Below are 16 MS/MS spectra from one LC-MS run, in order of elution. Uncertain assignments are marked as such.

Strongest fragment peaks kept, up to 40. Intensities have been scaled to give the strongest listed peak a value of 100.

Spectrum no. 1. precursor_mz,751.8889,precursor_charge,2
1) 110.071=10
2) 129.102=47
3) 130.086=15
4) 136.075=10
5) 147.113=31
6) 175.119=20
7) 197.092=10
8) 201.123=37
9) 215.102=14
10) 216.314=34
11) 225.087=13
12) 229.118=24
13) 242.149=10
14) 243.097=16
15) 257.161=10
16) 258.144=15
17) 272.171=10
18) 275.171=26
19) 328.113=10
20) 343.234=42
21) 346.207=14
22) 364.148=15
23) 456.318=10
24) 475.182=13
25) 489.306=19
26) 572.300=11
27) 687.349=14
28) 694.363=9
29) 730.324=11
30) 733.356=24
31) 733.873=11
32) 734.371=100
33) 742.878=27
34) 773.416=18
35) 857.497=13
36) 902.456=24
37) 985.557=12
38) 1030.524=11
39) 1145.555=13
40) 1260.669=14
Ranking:
#1 (+42.01)-EASSTQDTGKLPVK (confidence 30%)
Fragment ions:
- 129.10: y1-H2O
- 130.09: y1-NH3
- 147.11: y1
- 215.10: a2
- 225.09: b2-H2O
- 243.10: b2
- 343.23: y3
- 456.32: y4
- 742.88: p-H2O^2+
- 857.50: y8
- 985.56: y9
- 1260.67: y12

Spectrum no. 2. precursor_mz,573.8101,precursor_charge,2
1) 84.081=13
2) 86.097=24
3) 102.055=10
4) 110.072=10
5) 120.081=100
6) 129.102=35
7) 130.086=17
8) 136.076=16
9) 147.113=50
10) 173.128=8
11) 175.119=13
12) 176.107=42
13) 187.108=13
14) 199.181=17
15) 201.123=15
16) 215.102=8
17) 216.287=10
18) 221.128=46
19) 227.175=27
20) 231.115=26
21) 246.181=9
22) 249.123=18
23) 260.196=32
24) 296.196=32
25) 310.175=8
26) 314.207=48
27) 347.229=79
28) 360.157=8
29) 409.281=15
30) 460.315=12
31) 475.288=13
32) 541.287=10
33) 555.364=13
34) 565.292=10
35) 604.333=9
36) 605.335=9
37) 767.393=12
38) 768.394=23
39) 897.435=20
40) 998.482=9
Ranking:
#1 (+26.02)-STTTGHLIYK (confidence 25%)
Fragment ions:
- 84.08: imm(K-NH3)
- 86.10: imm(L/I)
- 110.07: imm(H)
- 129.10: y1-H2O
- 130.09: y1-NH3
- 136.08: imm(Y)
- 147.11: y1
- 187.11: a2
- 215.10: b2
- 310.18: y2
- 565.29: p-NH3^2+

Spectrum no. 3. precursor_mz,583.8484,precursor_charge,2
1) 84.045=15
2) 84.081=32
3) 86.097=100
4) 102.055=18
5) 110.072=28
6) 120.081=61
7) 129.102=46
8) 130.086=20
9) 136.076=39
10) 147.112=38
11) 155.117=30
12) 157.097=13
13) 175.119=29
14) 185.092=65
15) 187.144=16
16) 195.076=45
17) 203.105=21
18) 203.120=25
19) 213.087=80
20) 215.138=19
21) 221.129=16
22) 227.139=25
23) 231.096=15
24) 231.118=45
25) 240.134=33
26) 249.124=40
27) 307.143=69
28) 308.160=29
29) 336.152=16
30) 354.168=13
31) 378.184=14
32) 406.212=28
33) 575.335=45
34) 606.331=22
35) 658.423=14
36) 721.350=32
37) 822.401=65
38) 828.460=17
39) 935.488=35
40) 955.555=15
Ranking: unknown

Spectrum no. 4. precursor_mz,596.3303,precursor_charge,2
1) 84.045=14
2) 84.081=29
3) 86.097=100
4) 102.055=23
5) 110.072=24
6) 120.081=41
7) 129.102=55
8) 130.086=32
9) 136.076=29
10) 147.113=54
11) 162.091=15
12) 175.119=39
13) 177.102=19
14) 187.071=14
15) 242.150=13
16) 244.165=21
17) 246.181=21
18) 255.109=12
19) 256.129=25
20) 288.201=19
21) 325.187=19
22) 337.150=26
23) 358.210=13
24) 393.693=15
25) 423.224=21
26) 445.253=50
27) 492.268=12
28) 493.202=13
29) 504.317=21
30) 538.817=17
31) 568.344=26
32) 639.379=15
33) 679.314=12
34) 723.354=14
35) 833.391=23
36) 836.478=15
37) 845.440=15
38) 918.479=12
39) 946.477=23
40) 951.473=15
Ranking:
#1 DRP(+15.99)FFPGLVK (confidence 60%)
#2 DRPFFP(+15.99)GLVK (confidence 15%)
These differ only in where the modification sits.
Fragment ions (first sequence):
- 84.08: imm(K-NH3)
- 86.10: imm(L/I)
- 120.08: imm(F)
- 129.10: y1-H2O
- 130.09: y1-NH3
- 147.11: y1
- 246.18: y2
- 255.11: b2-NH3
- 538.82: y9^2+
- 679.31: b5
- 833.39: b7
- 918.48: a8
- 946.48: b8

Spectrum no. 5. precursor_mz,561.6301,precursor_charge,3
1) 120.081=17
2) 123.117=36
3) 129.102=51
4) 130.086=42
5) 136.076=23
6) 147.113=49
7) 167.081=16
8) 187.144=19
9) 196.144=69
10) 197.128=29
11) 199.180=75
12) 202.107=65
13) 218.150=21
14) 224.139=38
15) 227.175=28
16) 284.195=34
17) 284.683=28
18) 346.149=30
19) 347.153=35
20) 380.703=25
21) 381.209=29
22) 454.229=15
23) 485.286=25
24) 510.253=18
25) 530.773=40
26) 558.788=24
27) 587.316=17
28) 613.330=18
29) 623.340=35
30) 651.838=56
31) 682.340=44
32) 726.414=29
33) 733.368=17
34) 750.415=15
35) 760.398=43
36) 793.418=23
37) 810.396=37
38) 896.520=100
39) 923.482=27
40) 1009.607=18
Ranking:
#1 QLE(-18.01)TIDQLHLEYAK (confidence 60%)
#2 QLET(-18.01)IDQLHLEYAK (confidence 20%)
These differ only in where the modification sits.
Fragment ions (first sequence):
- 129.10: y1-H2O
- 130.09: y1-NH3
- 136.08: imm(Y)
- 147.11: y1
- 218.15: y2
- 224.14: b2-H2O
- 380.70: y6^2+
- 381.21: y3
- 454.23: b4
- 510.25: y4
- 530.77: b9^2+
- 558.79: y9^2+
- 587.32: b10^2+
- 623.34: y5
- 651.84: b11^2+
- 682.34: b6
- 733.37: b12^2+
- 760.40: y6
- 810.40: b7
- 923.48: b8

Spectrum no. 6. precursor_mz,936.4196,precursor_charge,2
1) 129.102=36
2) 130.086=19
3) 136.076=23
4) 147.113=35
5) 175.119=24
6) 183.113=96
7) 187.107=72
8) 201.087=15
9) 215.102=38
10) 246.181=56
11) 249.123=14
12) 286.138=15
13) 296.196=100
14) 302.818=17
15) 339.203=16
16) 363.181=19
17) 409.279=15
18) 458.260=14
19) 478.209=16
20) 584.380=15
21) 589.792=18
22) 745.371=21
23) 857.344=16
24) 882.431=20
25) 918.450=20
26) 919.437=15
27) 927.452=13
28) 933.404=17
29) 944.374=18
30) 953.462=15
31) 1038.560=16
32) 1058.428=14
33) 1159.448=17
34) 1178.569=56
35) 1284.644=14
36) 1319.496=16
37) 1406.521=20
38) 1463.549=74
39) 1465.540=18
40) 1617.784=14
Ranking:
#1 (+26.02)-VGLIGSC(+57.02)TNSSYEDMGR (confidence 85%)
PTMs: an acetaldehyde adduct on the N-terminus and carbamidomethylation on C7
Share of listed intensity explained: 42%
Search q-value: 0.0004
Fragment ions:
- 136.08: imm(Y)
- 175.12: y1
- 183.11: b2
- 296.20: b3
- 363.18: y3
- 409.28: b4
- 478.21: y4
- 857.34: y7
- 944.37: y8
- 1058.43: y9
- 1319.50: y11
- 1406.52: y12
- 1463.55: y13

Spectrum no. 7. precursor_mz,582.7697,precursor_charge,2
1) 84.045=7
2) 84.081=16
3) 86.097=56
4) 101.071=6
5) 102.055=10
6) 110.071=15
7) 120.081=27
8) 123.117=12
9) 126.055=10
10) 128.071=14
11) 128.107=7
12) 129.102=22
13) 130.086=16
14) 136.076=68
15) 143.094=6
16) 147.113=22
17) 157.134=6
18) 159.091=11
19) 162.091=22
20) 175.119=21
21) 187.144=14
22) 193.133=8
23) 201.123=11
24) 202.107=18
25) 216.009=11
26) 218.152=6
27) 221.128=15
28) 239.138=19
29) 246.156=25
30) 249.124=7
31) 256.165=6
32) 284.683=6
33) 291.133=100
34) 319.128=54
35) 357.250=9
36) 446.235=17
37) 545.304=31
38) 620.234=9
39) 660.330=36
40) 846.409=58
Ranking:
#1 (+26.02)-YEWDVAEAR (confidence 85%)
PTMs: an acetaldehyde adduct on the N-terminus
Share of listed intensity explained: 56%
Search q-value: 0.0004
Fragment ions:
- 84.05: imm(E-H2O)
- 102.06: imm(E)
- 136.08: imm(Y)
- 159.09: imm(W)
- 162.09: a1
- 175.12: y1
- 246.16: y2
- 291.13: a2
- 319.13: b2
- 446.24: y4
- 545.30: y5
- 620.23: b4
- 660.33: y6
- 846.41: y7

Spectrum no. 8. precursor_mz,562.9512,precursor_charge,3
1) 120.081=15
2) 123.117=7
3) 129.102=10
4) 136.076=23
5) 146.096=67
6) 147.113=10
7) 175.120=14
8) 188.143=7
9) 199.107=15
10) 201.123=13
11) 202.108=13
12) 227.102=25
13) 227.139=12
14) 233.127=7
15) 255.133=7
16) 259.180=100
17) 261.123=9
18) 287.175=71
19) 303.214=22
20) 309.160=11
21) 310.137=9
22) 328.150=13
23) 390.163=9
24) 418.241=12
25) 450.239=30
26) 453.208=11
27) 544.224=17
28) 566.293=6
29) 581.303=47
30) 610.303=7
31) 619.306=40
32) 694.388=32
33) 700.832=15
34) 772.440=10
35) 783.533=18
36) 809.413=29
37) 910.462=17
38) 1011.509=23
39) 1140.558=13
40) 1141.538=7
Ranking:
#1 (+26.02)-IFYPETTDIYDRK (confidence 85%)
PTMs: an acetaldehyde adduct on the N-terminus
Share of listed intensity explained: 75%
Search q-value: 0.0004
Fragment ions:
- 120.08: imm(F)
- 129.10: y1-H2O
- 136.08: imm(Y)
- 147.11: y1
- 199.11: PE-CO internal
- 227.10: PE internal
- 233.13: YP-CO internal
- 259.18: a2
- 261.12: YP internal
- 287.18: b2
- 303.21: y2
- 310.14: PET-H2O internal
- 328.15: PET internal
- 390.16: YPE internal
- 418.24: y3
- 450.24: b3
- 544.22: PETTD internal
- 581.30: y4
- 610.30: y10-H2O^2+
- 619.31: y10^2+
- 694.39: y5
- 700.83: y11^2+
- 809.41: y6
- 910.46: y7
- 1011.51: y8
- 1140.56: y9

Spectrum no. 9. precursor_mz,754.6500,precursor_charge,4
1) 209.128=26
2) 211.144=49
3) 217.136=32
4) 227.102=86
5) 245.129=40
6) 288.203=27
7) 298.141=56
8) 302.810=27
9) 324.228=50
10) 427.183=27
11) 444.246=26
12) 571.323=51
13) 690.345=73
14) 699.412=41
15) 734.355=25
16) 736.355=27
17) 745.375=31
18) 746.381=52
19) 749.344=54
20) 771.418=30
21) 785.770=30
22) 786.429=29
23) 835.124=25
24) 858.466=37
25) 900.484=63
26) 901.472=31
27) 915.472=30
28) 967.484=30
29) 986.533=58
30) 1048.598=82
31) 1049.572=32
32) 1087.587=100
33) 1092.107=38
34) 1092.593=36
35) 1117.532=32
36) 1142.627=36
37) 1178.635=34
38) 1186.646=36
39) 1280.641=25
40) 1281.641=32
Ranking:
#1 (+26.02)-EAAESFATSPLSYRPVAIALDTKGPEIR (confidence 40%)
Fragment ions:
- 209.13: y3^2+
- 227.10: b2
- 288.20: y2
- 298.14: b3
- 427.18: b4
- 571.32: y5
- 699.41: y6
- 785.77: y22^3+
- 915.47: y8
- 1048.60: y19^2+
- 1092.11: y20^2+
- 1142.63: y21^2+

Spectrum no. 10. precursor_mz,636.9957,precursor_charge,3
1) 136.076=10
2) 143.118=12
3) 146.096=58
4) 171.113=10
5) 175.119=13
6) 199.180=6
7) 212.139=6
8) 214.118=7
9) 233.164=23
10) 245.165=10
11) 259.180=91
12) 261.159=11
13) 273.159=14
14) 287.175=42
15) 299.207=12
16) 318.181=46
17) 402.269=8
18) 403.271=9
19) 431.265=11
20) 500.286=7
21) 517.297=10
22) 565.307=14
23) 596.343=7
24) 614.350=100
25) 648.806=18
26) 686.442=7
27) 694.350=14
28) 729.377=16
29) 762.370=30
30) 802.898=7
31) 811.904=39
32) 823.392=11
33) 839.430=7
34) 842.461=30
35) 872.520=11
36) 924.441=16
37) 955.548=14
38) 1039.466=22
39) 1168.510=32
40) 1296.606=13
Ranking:
#1 (+26.02)-IFVGGIKEDTEEYNLR (confidence 75%)
Fragment ions:
- 136.08: imm(Y)
- 143.12: GI-CO internal
- 171.11: GI internal
- 175.12: y1
- 214.12: VGG internal
- 259.18: a2
- 287.18: b2
- 299.21: GIK internal
- 500.29: b5
- 565.31: y4
- 648.81: y10^2+
- 694.35: y5
- 762.37: y13^2+
- 802.90: y14-H2O^2+
- 811.90: y14^2+
- 823.39: y6
- 924.44: y7
- 1039.47: y8
- 1168.51: y9
- 1296.61: y10

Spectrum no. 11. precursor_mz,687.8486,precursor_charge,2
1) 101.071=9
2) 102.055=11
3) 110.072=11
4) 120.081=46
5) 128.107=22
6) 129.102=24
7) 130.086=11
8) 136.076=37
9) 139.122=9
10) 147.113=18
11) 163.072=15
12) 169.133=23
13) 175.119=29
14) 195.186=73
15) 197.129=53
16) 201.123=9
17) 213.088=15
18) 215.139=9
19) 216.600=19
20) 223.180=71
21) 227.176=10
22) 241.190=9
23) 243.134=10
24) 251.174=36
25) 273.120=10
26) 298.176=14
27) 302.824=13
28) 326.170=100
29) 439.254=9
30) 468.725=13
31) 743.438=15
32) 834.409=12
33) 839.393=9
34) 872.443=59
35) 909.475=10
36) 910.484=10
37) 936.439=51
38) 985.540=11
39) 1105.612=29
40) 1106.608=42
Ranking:
#1 (+26.02)-LGELPSWIM(+15.99)MR (confidence 50%)
#2 (+26.02)-LGELPSWIMM(+15.99)R (confidence 30%)
#3 (+26.02)-LGELPSW(+15.99)IMMR (confidence 5%)
These differ only in where the modification sits.
Fragment ions (first sequence):
- 102.06: imm(E)
- 169.13: a2
- 175.12: y1
- 197.13: b2
- 298.18: a3
- 326.17: b3
- 439.25: b4
- 468.73: y7^2+
- 839.39: y6
- 872.44: y7-CH4SO
- 936.44: y7

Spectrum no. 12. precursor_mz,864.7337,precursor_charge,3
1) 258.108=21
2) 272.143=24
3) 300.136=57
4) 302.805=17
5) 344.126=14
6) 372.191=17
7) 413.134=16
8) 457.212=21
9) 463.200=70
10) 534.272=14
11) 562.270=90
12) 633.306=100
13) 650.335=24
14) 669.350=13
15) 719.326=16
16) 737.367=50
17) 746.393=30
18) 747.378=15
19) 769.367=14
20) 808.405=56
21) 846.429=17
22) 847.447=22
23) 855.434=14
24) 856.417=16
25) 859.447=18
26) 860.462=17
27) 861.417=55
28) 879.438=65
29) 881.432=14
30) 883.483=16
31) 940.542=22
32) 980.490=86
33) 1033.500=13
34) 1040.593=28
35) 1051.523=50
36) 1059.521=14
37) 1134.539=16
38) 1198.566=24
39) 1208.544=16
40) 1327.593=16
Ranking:
#1 (+26.02)-LC(+57.02)YVALDFEQEM(+15.99)ATAASSSSLEK (confidence 90%)
PTMs: an acetaldehyde adduct on the N-terminus, carbamidomethylation on C2 and oxidation on M12
Share of listed intensity explained: 70%
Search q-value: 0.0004
Fragment ions:
- 258.11: EQ internal
- 272.14: a2
- 300.14: b2
- 463.20: b3
- 534.27: a4
- 562.27: b4
- 633.31: b5
- 650.34: y6
- 719.33: y14-H2O^2+
- 737.37: y7
- 746.39: b6
- 808.41: y8
- 861.42: b7
- 879.44: y9
- 980.49: y10
- 1051.52: y11
- 1198.57: y12
- 1327.59: y13

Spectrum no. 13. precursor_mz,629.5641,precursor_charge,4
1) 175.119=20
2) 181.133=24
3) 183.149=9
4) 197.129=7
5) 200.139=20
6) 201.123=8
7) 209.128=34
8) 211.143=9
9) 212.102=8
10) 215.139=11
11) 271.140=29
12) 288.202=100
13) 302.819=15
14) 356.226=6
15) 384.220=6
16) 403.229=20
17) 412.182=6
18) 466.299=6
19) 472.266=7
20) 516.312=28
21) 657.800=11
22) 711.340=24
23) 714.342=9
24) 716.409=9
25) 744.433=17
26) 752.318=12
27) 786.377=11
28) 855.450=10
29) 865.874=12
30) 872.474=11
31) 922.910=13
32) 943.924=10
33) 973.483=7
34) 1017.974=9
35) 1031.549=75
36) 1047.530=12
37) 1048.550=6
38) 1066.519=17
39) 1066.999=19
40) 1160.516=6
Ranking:
#1 GVNLPNAEVDLPGLSEQDLLDLR plus a calcium ion in place of two protons (+37.947 Da), site not determined (confidence 40%)
Fragment ions:
- 175.12: y1
- 183.15: LP-CO internal
- 201.12: LS internal
- 211.14: LP internal
- 212.10: PN internal
- 271.14: b3
- 288.20: y2
- 356.23: a4
- 384.22: b4
- 403.23: y3
- 412.18: PNAE internal
- 516.31: y4
- 744.43: y6
- 855.45: y7-NH3
- 872.47: y7
- 1017.97: y18^2+
- 1066.52: y19^2+
- 1160.52: b11

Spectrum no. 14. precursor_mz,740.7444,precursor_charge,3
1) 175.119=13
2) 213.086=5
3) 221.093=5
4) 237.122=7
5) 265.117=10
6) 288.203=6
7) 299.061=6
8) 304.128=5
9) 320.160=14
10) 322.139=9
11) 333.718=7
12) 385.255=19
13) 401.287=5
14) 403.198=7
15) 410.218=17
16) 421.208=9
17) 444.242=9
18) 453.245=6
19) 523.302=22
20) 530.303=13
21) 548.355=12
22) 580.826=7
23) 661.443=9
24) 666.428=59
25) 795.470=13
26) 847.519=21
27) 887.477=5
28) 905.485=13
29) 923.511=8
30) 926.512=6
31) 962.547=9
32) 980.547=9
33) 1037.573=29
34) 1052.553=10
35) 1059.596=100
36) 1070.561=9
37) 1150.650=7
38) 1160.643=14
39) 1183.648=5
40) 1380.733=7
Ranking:
#1 (+26.02)-VFHLPTTTFIGGQEPALPLR (confidence 80%)
Fragment ions:
- 175.12: y1
- 288.20: y2
- 333.72: y6^2+
- 385.26: y3
- 410.22: b3
- 453.25: b8-H2O^2+
- 523.30: b4
- 666.43: y6
- 795.47: y7
- 905.49: b8-H2O
- 962.55: y9-H2O
- 980.55: y9
- 1037.57: y10
- 1052.55: b9-H2O
- 1070.56: b9
- 1150.65: y11
- 1183.65: b10

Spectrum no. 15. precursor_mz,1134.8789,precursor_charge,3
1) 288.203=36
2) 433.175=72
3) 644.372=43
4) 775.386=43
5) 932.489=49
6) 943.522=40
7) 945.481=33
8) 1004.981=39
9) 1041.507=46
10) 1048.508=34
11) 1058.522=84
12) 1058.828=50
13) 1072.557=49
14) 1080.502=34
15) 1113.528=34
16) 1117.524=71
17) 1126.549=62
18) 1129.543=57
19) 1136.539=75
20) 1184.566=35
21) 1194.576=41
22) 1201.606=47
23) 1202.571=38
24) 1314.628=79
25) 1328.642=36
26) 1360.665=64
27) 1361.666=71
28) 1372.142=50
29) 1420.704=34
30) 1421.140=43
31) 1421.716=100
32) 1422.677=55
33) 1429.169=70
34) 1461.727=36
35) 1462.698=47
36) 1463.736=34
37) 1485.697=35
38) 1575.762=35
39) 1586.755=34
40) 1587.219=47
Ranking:
#1 MVSDINN(+0.98)GWQHLEQAEKGYEEWLLNEIR (confidence 85%)
PTMs: deamidation on N7
Share of listed intensity explained: 37%
Fragment ions:
- 288.20: y2
- 433.18: b4
- 644.37: y5
- 775.39: y12^2+
- 943.52: y7
- 1072.56: y8
- 1184.57: y19-NH3^2+
- 1201.61: y9
- 1314.63: y21^2+
- 1372.14: y22^2+
- 1421.72: y11
- 1429.17: y23^2+
- 1485.70: y24^2+
- 1586.76: y26^2+

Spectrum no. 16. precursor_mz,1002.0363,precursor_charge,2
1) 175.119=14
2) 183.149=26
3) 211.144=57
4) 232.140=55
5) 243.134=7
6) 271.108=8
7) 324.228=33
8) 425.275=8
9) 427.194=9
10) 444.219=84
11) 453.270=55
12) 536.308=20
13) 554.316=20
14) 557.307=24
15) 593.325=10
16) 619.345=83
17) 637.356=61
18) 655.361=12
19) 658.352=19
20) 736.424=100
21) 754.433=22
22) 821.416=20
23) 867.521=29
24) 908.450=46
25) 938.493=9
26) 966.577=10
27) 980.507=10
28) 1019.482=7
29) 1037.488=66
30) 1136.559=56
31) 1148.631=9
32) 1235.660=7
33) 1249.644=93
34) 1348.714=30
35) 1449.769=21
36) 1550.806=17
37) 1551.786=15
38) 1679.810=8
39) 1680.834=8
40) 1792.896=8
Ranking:
#1 (+26.02)-LALETTVLVESYTLPDGR (confidence 85%)
PTMs: an acetaldehyde adduct on the N-terminus
Share of listed intensity explained: 85%
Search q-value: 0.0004
Fragment ions:
- 175.12: y1
- 183.15: a2
- 211.14: b2
- 232.14: y2
- 243.13: LE internal
- 324.23: b3
- 425.28: a4
- 427.19: y4-NH3
- 444.22: y4
- 453.27: b4
- 536.31: b5-H2O
- 554.32: b5
- 557.31: y5
- 637.36: b6-H2O
- 655.36: b6
- 658.35: y6
- 736.42: b7-H2O
- 754.43: b7
- 821.42: y7
- 867.52: b8
- 908.45: y8
- 1019.48: y9-H2O
- 1037.49: y9
- 1136.56: y10
- 1249.64: y11
- 1348.71: y12
- 1449.77: y13
- 1550.81: y14

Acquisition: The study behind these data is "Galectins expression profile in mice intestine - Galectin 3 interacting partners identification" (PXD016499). The sample was sourced from Mus musculus. The proteins were cleaved with trypsin. Tandem mass spectra were obtained by HCD.